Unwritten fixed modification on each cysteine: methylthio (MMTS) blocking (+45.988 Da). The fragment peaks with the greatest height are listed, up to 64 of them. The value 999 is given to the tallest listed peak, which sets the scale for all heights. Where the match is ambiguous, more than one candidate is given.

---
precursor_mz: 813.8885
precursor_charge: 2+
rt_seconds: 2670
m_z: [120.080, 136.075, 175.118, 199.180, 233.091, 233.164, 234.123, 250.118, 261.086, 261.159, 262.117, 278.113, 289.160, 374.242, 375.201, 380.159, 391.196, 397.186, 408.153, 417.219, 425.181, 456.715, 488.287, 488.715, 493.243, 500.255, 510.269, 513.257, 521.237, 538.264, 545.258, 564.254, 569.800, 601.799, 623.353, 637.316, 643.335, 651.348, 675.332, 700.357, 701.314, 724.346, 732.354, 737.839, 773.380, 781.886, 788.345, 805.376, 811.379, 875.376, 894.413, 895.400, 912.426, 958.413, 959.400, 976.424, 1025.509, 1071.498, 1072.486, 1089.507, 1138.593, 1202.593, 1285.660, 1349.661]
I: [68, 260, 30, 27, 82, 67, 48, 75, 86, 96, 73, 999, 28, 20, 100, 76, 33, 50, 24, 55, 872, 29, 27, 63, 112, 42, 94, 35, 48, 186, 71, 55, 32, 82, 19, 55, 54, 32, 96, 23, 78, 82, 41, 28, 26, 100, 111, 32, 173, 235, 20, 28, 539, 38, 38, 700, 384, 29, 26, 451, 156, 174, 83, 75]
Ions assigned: y1 +R = 175.118, y2 +N = 289.160, y3 +Q = 417.219, y4 +M(ox) = 564.254, y5 +H = 701.314, y6 +S = 788.345, y7 +S = 875.376, y8 +T = 976.424, y8++ = 488.715, y9 +I = 1089.507, y9++ = 545.258, y10 +L = 1202.593, y10++ = 601.799, y11 +F = 1349.661, y11++ = 675.332, y12++ +N = 732.354, b2 +YN = 278.113, b3 +F = 425.181, b4 +L = 538.264, b5 +I = 651.348, y4-CH4SO = 500.255, y5-CH4SO = 637.316, y6-CH4SO = 724.346, y7-CH4SO = 811.379, y8-CH4SO = 912.426, y8-H2O = 958.413, y8-NH3 = 959.400, y8-CH4SO++ = 456.715, y9-CH4SO = 1025.509, y9-H2O = 1071.498, y9-NH3 = 1072.486, y9-CH4SO++ = 513.257, y10-CH4SO = 1138.593, y10-CH4SO++ = 569.800, y11-CH4SO = 1285.660, y11-CH4SO++ = 643.335, y12-CH4SO++ = 700.357, b2-NH3 = 261.086, b3-NH3 = 408.153, b4-NH3 = 521.237, a2 = 250.118, a3 = 397.186, a4 = 510.269, a5 = 623.353, p-CH4SO++ = 781.886, p-NH3++ = 805.376, internal-FL-CO = 233.164, internal-NF-CO = 234.123, internal-FL = 261.159, internal-NF = 262.117, internal-FLI = 374.242, internal-NFL = 375.201, internal-NFLI = 488.287, immonium F = 120.080, immonium Y = 136.075
Hits:
* YNFLITSSHM(ox)QNR | 0.99
Bond coverage: 12 of 12
Neutral mass: 1625.762 Da
Order taken from the database: none

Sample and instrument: The peptides result from digestion with trypsin. Which fragmentation method? HCD.